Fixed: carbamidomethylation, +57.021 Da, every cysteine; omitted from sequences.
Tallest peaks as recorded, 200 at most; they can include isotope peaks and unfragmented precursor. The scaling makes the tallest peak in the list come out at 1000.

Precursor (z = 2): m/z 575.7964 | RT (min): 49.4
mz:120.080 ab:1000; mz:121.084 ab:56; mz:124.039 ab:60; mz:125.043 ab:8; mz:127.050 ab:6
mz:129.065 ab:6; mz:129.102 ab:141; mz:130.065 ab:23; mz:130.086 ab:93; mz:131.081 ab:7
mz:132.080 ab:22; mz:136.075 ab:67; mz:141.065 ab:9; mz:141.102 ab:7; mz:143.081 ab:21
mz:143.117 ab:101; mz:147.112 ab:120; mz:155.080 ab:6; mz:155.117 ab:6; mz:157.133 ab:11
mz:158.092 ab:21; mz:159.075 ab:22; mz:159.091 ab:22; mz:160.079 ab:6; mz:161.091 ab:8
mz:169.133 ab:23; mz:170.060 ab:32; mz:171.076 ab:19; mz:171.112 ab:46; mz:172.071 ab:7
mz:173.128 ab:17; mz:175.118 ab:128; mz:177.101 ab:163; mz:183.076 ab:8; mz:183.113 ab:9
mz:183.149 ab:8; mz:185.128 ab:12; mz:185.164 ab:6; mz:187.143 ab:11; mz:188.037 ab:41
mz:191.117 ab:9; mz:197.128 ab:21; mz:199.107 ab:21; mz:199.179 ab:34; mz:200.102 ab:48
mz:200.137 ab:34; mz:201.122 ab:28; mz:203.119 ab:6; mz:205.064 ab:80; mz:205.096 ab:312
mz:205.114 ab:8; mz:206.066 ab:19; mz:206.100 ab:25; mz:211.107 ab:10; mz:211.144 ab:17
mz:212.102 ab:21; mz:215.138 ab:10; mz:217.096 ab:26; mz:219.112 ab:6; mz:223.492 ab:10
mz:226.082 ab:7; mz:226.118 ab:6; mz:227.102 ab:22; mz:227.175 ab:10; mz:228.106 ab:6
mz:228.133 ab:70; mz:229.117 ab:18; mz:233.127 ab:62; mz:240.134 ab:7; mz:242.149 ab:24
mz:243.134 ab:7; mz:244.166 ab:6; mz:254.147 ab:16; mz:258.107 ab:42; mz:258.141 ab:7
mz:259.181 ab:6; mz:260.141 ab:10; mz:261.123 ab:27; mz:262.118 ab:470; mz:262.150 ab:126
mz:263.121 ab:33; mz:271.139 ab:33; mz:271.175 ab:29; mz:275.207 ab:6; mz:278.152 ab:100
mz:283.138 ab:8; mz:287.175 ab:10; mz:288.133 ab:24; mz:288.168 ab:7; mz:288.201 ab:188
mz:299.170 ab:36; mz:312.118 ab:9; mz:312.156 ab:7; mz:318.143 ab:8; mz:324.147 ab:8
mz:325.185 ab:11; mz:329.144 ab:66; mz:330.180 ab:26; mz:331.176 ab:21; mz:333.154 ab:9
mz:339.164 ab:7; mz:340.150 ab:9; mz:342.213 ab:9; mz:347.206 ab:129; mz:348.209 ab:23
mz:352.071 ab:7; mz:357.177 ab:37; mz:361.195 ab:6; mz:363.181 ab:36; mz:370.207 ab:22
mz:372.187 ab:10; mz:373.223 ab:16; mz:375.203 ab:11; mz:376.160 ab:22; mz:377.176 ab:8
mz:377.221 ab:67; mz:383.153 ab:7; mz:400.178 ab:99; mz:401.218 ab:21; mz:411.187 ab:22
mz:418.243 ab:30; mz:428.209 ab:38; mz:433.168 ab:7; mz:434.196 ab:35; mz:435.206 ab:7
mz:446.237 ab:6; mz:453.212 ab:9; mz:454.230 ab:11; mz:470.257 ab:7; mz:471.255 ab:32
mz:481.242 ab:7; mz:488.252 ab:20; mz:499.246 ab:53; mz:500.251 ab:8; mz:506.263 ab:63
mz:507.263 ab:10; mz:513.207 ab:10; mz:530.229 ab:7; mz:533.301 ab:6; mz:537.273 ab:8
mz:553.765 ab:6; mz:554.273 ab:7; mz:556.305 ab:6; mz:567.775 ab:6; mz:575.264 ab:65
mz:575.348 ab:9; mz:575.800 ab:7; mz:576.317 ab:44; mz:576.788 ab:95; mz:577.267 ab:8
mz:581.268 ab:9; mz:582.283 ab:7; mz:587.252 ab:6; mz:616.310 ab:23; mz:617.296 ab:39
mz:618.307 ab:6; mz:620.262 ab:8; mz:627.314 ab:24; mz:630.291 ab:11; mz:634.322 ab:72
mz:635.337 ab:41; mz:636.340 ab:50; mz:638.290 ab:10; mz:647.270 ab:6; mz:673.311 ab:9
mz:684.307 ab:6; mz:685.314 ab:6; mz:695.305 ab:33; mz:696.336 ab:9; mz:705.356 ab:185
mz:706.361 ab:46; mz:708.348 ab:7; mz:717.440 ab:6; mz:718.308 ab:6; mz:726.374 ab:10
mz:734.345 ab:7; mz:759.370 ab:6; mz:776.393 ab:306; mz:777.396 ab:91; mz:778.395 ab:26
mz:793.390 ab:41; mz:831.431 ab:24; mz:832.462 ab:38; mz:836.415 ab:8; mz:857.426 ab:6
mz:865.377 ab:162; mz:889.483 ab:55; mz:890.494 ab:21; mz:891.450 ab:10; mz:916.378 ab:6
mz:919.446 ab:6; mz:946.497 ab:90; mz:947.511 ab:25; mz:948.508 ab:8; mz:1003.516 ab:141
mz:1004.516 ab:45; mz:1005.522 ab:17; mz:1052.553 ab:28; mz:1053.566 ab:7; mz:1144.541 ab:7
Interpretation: FGGLAAQEVMK
ID confidence: 0.99
Calculated mass: 1149.5852 Da
Intensity explained: 62%
Protein's organism: Mus musculus
Peptide ends: one end was not made by the enzyme
Residues whose order the peaks leave open: none
Fragment matches:
120.080: immonium F
121.084: immonium F isotope
129.102: y_1-H2O
130.086: y_1-NH3
143.081: int. AA
143.117: int. GL-CO
147.112: y_1
157.133: int. LA-CO
171.112: int. GL
177.101: a_2
185.128: int. LA
200.102: int. AQ
201.122: int. EV-CO
205.096: b_2
206.100: b_2 isotope
211.107: int. EV-H2O
228.133: int. GGL
229.117: int. EV
242.149: int. GLA
258.107: int. QE
260.141: y_2-H2O
261.123: y_2-NH3
262.118: b_3
263.121: b_3 isotope
271.139: int. AAQ
278.152: y_2
299.170: int. GGLA
329.144: int. AQE
339.164: int. QEV-H2O
347.206: a_4
348.209: a_4 isotope
357.177: int. QEV
375.203: b_4
377.221: y_3
400.178: int. AAQE
418.243: a_5
428.209: int. AQEV
446.237: b_5
488.252: y_4-H2O
506.263: y_4
507.263: y_4 isotope
575.800: p²⁺
616.310: y_5-H2O
617.296: y_5-NH3
634.322: y_5
705.356: y_6
706.361: y_6 isotope
759.370: y_7-NH3
776.393: y_7
777.396: y_7 isotope
778.395: y_7 2nd isotope
889.483: y_8
890.494: y_8 isotope
946.497: y_9
1003.516: y_10
1004.516: y_10 isotope
1005.522: y_10 2nd isotope

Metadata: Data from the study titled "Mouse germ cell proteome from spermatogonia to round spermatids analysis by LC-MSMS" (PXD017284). Sampled organism(s): Mus musculus. The sample: material: male germ cells; fraction: fraction 3. Digest: trypsin. Spectra were acquired by HCD fragmentation; the instrument was Q Exactive HF.